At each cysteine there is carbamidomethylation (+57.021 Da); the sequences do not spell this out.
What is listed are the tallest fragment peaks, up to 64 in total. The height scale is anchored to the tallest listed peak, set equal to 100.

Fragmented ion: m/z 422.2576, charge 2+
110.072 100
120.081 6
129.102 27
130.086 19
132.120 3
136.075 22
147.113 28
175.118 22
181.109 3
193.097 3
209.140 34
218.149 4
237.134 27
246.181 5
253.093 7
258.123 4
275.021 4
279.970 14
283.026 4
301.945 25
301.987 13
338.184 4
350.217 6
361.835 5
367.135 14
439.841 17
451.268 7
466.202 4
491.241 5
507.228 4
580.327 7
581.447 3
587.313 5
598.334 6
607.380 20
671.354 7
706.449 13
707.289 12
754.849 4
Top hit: HVIFTVK [98%]
PTMs: none; Calculated mass: 842.5014 Da; Cleavages seen: 5 of 6; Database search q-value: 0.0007; Residues the ladder does not order: F4-T5
Explained peaks: 147.113: y1 | 246.181: y2 | 607.380: y5 | 706.449: y6 | 237.134: b2 | 350.217: b3 | 598.334: b5 | 129.102: y1-H2O | 130.086: y1-NH3 | 580.327: b5-H2O | 209.140: a2 | 110.072: immonium H | 120.081: immonium F

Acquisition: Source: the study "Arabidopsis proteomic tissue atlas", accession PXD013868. Taxonomy: Arabidopsis thaliana. Experimental condition: strain: Columbia-0; genotype: wild type. Enzyme used for proteolysis: trypsin. Setup: Q Exactive HF, HCD.